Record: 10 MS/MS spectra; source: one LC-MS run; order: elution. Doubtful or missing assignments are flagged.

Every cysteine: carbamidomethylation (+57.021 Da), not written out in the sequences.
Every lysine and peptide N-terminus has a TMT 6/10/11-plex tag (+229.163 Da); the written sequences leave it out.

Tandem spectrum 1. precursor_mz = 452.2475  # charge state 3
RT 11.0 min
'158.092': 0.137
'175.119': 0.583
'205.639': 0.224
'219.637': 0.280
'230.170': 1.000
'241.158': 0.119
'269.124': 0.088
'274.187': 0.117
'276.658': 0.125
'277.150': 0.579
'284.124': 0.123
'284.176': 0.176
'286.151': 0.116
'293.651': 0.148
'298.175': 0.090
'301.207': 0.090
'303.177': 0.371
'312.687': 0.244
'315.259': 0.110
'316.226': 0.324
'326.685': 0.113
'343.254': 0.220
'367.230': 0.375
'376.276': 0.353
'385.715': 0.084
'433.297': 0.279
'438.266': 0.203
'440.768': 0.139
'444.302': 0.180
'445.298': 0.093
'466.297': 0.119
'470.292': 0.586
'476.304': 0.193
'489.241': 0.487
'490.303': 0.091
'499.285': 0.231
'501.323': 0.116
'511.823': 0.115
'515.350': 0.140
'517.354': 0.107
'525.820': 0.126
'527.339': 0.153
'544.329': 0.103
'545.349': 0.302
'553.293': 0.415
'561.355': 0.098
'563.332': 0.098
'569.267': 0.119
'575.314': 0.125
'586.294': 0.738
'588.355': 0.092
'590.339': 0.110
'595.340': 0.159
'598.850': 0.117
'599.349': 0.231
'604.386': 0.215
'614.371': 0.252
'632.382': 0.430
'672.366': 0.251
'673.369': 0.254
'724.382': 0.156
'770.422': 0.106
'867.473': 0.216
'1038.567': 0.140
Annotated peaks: [(175.119, "y1"), (303.177, "y2"), (489.241, "y4"), (586.294, "y5"), (293.651, "y5^2"), (343.254, "b1"), (444.302, "b2"), (545.349, "b3"), (632.382, "b4"), (158.092, "y1-NH3"), (286.151, "y2-NH3"), (569.267, "y5-NH3"), (527.339, "b3-H2O"), (614.371, "b4-H2O"), (315.259, "a1"), (517.354, "a3"), (604.386, "a4"), (284.124, "int(PGE)"), (230.170, "whole tag")]
Leading candidate: LTTSHPGEQR
Probability: 0.98
Chemical formula: C54[13C]4H96N17[15N]O19 | Calculated monoisotopic mass: 1353.7204 Da | Bond coverage: 8 of 9

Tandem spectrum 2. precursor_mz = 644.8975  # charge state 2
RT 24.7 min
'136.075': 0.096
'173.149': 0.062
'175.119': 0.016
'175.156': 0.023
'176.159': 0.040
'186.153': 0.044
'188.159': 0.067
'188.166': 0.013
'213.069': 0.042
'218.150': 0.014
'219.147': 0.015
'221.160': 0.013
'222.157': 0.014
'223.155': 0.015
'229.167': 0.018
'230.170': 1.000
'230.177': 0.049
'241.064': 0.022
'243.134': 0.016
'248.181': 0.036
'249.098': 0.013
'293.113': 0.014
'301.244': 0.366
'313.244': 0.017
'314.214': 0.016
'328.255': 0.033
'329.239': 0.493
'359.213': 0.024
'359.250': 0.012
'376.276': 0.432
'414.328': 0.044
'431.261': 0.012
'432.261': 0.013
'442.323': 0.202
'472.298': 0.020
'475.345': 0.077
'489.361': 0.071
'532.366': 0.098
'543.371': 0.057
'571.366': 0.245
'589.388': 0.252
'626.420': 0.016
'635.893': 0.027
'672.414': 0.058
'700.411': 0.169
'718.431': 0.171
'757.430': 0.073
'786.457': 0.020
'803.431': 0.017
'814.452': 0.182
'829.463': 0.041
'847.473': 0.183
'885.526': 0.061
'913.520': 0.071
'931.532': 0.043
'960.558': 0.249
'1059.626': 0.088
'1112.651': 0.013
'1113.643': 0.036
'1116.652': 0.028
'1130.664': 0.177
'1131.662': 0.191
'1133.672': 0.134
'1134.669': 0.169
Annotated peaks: [(376.276, "y1"), (489.361, "y2"), (718.431, "y4"), (847.473, "y5"), (960.558, "y6"), (329.239, "b1"), (442.323, "b2"), (571.366, "b3"), (913.520, "b6"), (359.250, "y1-NH3"), (829.463, "y5-H2O"), (301.244, "a1"), (414.328, "a2"), (543.371, "a3"), (885.526, "a6"), (635.893, "p-H2O^2"), (243.134, "int(LE)"), (230.170, "whole tag")]
Leading candidate: VLEDNLK
Probability: 0.55

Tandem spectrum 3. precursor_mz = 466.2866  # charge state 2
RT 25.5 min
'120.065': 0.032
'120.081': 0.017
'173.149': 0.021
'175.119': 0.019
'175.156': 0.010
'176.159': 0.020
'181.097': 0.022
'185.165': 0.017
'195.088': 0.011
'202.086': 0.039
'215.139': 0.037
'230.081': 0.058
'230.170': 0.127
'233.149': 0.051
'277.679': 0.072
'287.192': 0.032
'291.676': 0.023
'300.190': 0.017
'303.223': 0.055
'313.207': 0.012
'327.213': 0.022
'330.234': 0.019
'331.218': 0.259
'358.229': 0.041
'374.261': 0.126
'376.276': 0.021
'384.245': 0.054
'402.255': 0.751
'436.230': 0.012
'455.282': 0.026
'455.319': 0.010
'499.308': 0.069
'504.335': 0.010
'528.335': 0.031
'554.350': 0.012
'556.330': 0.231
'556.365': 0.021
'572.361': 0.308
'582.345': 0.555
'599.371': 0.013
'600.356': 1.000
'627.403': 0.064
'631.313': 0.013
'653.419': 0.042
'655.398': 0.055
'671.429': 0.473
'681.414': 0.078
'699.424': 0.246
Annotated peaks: [(120.065, "y1"), (233.149, "y2"), (331.218, "b1"), (402.255, "b2"), (499.308, "b3"), (600.356, "b4"), (699.424, "b5"), (215.139, "y2-H2O"), (384.245, "b2-H2O"), (582.345, "b4-H2O"), (681.414, "b5-H2O"), (303.223, "a1"), (374.261, "a2"), (572.361, "a4"), (671.429, "a5"), (230.170, "whole tag")]
Leading candidate: TAPTVIT
Probability: 0.85
Chemical formula: C39[13C]4H75N8[15N]O13 | Calculated monoisotopic mass: 930.5589 Da | Bond coverage: 6 of 6

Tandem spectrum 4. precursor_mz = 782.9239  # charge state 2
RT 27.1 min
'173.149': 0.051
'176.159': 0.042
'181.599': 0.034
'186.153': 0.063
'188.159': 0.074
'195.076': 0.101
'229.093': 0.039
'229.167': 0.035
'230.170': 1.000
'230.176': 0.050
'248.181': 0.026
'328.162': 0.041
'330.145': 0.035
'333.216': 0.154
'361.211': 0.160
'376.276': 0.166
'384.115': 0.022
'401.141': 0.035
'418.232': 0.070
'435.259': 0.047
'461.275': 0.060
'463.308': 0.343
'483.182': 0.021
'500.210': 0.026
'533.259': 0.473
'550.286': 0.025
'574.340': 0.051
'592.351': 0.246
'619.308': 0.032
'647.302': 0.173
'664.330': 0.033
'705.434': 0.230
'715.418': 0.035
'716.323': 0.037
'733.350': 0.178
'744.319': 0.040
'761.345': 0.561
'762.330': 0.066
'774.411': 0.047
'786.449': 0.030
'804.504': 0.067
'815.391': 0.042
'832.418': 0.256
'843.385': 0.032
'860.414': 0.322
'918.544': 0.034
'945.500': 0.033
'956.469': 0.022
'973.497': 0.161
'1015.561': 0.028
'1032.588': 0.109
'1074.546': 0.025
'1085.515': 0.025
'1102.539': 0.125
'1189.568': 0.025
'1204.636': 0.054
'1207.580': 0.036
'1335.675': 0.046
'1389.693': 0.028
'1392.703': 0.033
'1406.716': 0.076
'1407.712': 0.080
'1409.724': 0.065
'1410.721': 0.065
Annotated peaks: [(376.276, "y1"), (463.308, "y2"), (592.351, "y3"), (705.434, "y4"), (804.504, "y5"), (918.544, "y6"), (1032.588, "y7"), (1204.636, "y9"), (361.211, "b1"), (418.232, "b2"), (533.259, "b3"), (647.302, "b4"), (761.345, "b5"), (860.414, "b6"), (973.497, "b7"), (1102.539, "b8"), (1189.568, "b9"), (574.340, "y3-H2O"), (1015.561, "y7-NH3"), (744.319, "b5-NH3"), (843.385, "b6-NH3"), (956.469, "b7-NH3"), (1085.515, "b8-NH3"), (333.216, "a1"), (619.308, "a4"), (733.350, "a5"), (832.418, "a6"), (945.500, "a7"), (1074.546, "a8"), (774.411, "p-NH3^2"), (229.093, "int(NN)"), (328.162, "int(NNV)"), (401.141, "int(GDNN)"), (230.170, "whole tag")]
Leading candidate: MGDNNVIESK
Probability: 0.99
Chemical formula: C60[13C]8H115N15[15N]2O22S | Calculated monoisotopic mass: 1563.8332 Da | Bond coverage: 9 of 9

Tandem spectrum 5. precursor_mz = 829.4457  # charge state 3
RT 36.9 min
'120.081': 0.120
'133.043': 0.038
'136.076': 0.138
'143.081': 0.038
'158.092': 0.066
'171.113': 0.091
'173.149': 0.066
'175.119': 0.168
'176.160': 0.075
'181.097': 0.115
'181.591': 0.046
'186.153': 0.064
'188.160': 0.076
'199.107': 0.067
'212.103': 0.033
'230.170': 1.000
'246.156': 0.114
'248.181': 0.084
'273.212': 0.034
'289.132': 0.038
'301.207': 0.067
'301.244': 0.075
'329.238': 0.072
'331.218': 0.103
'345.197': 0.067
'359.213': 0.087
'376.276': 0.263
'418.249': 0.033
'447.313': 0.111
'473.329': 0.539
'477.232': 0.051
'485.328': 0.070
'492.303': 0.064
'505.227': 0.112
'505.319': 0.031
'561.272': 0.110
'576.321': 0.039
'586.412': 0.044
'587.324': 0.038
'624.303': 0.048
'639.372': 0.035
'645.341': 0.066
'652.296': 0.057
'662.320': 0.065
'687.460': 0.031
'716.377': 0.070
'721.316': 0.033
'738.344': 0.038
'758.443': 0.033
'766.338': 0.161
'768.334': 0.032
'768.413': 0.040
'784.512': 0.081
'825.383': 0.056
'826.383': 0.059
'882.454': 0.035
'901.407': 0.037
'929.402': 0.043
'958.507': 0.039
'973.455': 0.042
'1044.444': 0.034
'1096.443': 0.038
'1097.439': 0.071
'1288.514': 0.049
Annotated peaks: [(376.276, "y1"), (447.313, "y2"), (645.341, "b4"), (716.377, "b5"), (958.507, "b7"), (230.170, "whole tag")]
Leading candidate: NTAEALEPSPTLM[Oxidation]PQDVAK
Probability: 0.55

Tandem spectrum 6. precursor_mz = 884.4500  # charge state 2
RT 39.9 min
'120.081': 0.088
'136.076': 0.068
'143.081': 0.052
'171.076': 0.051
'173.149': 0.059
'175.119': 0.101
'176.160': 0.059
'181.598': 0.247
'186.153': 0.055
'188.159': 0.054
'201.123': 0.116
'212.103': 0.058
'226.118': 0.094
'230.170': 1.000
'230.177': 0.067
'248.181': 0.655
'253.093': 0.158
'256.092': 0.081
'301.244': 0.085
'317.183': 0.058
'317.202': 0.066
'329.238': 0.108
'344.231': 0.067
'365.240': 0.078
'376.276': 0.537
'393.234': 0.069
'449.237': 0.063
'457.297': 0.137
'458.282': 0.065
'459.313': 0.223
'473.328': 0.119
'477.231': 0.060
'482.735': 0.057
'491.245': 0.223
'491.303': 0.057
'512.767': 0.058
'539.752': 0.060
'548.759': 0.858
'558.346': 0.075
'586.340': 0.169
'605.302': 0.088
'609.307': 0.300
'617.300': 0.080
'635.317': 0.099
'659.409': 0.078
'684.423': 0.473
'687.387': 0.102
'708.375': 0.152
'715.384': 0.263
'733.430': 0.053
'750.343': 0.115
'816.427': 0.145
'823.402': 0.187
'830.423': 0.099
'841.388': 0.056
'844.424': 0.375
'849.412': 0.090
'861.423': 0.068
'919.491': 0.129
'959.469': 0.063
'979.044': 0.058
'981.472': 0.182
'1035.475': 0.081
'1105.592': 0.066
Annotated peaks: [(376.276, "y1"), (491.303, "y2"), (733.430, "y4"), (919.491, "y6"), (1105.592, "y8"), (317.202, "b1"), (477.231, "b2"), (750.343, "b4"), (849.412, "b5"), (1035.475, "b7"), (449.237, "a2"), (635.317, "a3"), (230.170, "whole tag")]
Leading candidate: SCWSVGELEDK
Probability: 0.85
Chemical formula: C71[13C]8H124N16[15N]2O25S | Calculated monoisotopic mass: 1766.8915 Da | Bond coverage: 8 of 10

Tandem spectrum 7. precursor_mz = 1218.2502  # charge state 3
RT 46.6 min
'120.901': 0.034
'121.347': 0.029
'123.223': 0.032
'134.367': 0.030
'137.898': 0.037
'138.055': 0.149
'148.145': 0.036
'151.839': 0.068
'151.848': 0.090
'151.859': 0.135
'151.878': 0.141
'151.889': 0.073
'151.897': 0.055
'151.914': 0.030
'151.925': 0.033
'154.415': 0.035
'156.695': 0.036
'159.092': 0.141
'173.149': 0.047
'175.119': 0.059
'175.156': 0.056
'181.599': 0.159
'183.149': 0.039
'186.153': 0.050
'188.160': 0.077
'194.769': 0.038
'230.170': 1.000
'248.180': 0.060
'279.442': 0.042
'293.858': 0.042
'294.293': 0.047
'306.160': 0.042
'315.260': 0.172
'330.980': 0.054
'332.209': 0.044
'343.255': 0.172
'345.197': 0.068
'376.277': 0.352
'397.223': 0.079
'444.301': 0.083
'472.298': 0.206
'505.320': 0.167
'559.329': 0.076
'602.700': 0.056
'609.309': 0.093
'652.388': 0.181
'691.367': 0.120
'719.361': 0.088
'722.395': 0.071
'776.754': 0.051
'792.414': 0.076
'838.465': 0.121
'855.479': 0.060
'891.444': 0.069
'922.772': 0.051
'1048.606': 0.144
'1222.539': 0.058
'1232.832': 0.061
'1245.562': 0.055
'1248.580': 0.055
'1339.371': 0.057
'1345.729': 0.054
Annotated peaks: [(376.277, "y1"), (505.320, "y2"), (652.388, "y3"), (838.465, "y4"), (1048.606, "y6"), (343.255, "b1"), (472.298, "b2"), (559.329, "b3"), (719.361, "b4"), (891.444, "b6"), (1222.539, "b10"), (315.260, "a1"), (444.301, "a2"), (691.367, "a4"), (397.223, "int(PLW)"), (159.092, "imm. W"), (230.170, "whole tag")]
Leading candidate: LESCTAGCGGEEEKESDGYSPLWFEK
Probability: 0.90
Chemical formula: C150[13C]12H245N34[15N]3O54S2 | Calculated monoisotopic mass: 3651.7318 Da | Bond coverage: 11 of 25

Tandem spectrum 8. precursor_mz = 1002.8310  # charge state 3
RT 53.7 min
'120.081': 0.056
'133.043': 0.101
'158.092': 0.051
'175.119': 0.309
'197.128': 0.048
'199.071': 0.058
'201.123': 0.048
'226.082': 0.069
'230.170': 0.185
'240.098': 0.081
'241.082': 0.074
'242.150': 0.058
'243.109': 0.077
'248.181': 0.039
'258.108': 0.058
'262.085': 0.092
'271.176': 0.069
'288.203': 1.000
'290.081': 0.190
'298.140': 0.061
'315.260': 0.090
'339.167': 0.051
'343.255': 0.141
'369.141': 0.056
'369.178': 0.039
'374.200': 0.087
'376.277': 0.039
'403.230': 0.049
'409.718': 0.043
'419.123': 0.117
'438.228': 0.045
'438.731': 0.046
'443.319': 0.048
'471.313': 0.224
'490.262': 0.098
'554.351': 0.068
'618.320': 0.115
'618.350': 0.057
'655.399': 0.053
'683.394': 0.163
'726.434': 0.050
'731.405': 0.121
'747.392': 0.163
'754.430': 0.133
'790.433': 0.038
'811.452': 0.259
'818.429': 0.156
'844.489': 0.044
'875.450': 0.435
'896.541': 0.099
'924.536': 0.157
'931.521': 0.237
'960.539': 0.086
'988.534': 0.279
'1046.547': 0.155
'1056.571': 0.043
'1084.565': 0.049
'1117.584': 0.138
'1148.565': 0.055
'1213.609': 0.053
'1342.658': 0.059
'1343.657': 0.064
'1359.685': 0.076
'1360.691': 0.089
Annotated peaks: [(175.119, "y1"), (288.203, "y2"), (403.230, "y3"), (490.262, "y4"), (618.320, "y5"), (731.405, "y6"), (844.489, "y7"), (931.521, "y8"), (1046.547, "y9"), (1117.584, "y10"), (1359.685, "y12"), (343.255, "b1"), (471.313, "b2"), (618.350, "b3"), (747.392, "b4"), (818.429, "b5"), (875.450, "b6"), (988.534, "b7"), (1148.565, "b8"), (158.092, "y1-NH3"), (271.176, "y2-NH3"), (1342.658, "y12-NH3"), (554.351, "b3-CH4SO"), (683.394, "b4-CH4SO"), (754.430, "b5-CH4SO"), (811.452, "b6-CH4SO"), (924.536, "b7-CH4SO"), (1084.565, "b8-CH4SO"), (1213.609, "b9-CH4SO"), (315.260, "a1"), (443.319, "a2"), (790.433, "a5"), (960.539, "a7"), (201.123, "int(SL)"), (240.098, "int(EQ-H2O)"), (242.150, "int(QL)"), (243.109, "int(NQ)"), (258.108, "int(EQ)"), (262.085, "int(CE-CO)"), (290.081, "int(CE)"), (419.123, "int(CEE)"), (133.043, "imm. C(cam)"), (230.170, "whole tag"), (1343.657, "y12-NH3 isotope"), (1360.691, "y12 isotope")]
Leading candidate: LQM[Oxidation]EAGLCEEQLNQADSLLQSDIR
Probability: 0.99
Chemical formula: C121[13C]4H209N34[15N]O46S2 | Calculated monoisotopic mass: 3005.4637 Da | Bond coverage: 19 of 23

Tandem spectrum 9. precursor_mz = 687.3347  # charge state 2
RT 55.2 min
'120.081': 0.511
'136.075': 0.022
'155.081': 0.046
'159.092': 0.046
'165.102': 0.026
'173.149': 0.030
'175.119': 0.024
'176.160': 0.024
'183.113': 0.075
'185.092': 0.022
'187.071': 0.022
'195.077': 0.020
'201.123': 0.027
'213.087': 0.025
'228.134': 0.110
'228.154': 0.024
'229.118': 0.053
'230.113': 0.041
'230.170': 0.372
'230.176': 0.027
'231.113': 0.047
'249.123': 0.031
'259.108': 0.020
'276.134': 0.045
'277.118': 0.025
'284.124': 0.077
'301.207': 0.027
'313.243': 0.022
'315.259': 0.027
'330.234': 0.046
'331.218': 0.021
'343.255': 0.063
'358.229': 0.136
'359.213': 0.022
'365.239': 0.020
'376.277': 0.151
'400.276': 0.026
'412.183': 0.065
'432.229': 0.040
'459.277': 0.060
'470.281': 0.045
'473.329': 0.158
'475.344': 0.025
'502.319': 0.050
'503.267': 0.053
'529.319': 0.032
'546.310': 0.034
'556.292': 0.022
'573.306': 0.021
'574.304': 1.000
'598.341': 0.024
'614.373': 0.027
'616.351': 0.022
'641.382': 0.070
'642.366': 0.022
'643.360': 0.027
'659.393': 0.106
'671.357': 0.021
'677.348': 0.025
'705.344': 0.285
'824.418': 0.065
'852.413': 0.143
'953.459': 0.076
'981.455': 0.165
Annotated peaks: [(358.229, "b1"), (459.277, "b2"), (574.304, "b3"), (705.344, "b4"), (852.413, "b5"), (981.455, "b6"), (228.134, "y2-H2O"), (229.118, "y2-NH3"), (556.292, "b3-H2O"), (330.234, "a1"), (546.310, "a3"), (677.348, "a4"), (824.418, "a5"), (953.459, "a6"), (249.123, "int(FE-CO)"), (259.108, "int(FE-H2O)"), (276.134, "int(FQ)"), (277.118, "int(FE)"), (120.081, "imm. F"), (230.170, "whole tag")]
Leading candidate: QTDMFEFQV
Probability: 0.60

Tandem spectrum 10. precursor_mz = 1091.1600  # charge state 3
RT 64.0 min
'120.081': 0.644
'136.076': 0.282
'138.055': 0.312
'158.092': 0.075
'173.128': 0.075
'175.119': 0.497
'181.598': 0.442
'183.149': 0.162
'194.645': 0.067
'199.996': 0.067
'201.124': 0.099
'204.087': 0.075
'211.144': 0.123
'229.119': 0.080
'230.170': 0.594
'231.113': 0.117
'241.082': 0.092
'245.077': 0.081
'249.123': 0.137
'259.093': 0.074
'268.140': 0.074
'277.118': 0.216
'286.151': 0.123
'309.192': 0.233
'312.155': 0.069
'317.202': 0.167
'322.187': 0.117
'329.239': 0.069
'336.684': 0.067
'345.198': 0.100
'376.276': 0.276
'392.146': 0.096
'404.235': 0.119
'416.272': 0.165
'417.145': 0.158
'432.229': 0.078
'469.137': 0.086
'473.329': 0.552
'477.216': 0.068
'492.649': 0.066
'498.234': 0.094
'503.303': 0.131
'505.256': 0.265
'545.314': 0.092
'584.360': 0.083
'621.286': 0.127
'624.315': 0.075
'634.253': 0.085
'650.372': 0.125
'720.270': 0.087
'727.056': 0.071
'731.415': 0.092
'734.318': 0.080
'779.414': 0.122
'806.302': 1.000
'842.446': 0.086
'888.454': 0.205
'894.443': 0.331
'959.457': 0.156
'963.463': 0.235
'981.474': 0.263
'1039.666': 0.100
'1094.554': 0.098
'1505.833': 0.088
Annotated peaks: [(175.119, "y1"), (322.187, "y2"), (959.457, "y8"), (317.202, "b1"), (416.272, "b2"), (503.303, "b3"), (650.372, "b4"), (779.414, "b5"), (894.443, "b6"), (981.474, "b7"), (1094.554, "b8"), (158.092, "y1-NH3"), (963.463, "b7-H2O"), (392.146, "int(FED)"), (120.081, "imm. F"), (136.076, "imm. Y"), (230.170, "whole tag")]
Leading candidate: SVSFEDSLFEECYFEDVTSSNTFFR
Probability: 0.90
Chemical formula: C144[13C]4H208N31[15N]O50S | Calculated monoisotopic mass: 3270.4542 Da | Bond coverage: 11 of 24

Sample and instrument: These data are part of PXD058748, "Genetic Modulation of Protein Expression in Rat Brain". Sample from Rattus norvegicus. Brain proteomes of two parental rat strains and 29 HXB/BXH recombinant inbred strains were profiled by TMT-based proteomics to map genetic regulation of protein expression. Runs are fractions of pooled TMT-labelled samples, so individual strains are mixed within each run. Experimental condition: material: whole brain. The digestion used trypsin. Note that the data were acquired on Orbitrap Fusion with HCD fragmentation.